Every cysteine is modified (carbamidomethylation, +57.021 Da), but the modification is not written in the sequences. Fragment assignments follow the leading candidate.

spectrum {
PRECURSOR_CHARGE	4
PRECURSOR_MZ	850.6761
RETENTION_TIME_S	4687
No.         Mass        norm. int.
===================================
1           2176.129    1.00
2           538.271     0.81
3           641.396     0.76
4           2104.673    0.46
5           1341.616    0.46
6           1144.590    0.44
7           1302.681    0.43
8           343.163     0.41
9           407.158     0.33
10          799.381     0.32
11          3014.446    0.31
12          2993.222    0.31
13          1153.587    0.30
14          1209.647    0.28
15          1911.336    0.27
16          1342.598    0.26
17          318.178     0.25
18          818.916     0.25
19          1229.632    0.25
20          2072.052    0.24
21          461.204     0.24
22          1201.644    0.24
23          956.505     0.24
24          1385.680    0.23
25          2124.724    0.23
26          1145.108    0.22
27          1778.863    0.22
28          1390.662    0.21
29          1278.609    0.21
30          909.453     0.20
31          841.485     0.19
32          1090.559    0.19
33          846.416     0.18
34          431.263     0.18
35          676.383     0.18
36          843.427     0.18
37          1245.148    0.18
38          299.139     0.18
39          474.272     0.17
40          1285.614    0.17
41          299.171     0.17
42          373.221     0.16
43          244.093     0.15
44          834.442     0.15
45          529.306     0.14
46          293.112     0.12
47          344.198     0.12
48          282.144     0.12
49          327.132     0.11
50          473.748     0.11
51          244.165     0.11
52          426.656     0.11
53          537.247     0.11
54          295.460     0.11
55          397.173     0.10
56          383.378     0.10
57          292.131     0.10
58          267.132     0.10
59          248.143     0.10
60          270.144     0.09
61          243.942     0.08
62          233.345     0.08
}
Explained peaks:
| m/z | ion |
|---|---|
| 318.178 | y(3) +GNK |
| 431.263 | y(4) +I |
| 641.396 | y(6) +PI |
| 841.485 | y(8) +AE |
| 956.505 | y(9) +D |
| 1385.680 | y(12) +YEH |
| 1209.647 | y(21)²⁺ |
| 1245.148 | y(22)²⁺ +A |
| 343.163 | b(3) +VNE |
| 538.271 | y(10)-H2O²⁺ |
| 2072.052 | y(18)-H2O |
| 1144.590 | y(20)-NH3²⁺ |
| 846.416 | parent-NH3⁴⁺ |
| 299.171 | NAL internal |
| 407.158 | NEY internal |
Likeliest peptide: VNEYYQNALQSDLLLHLYEHDAEPIIGNK [90%]
Modified residues: none
Matched intensity: 33%
Cleavages seen: 9 of 28
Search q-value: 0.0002
From protein: Large ribosomal subunit protein uL5m (CAALFM_C207680WA, A0A1D8PHY2)
Species: Candida albicans
Order taken from the database: V1-E3, Y4-N7, L9-L17, Y18-H20, A22-E23, P24-I25, G27-K29

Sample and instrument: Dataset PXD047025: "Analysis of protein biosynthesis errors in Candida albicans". The analysed material came from Candida albicans. Conditions of this sample: strain: T0; genotype: wild type; material: cells; medium: YPD; time: exponential phase (OD 1.0-1.5). The proteins were cleaved with trypsin. Note that the instrument was Q Exactive.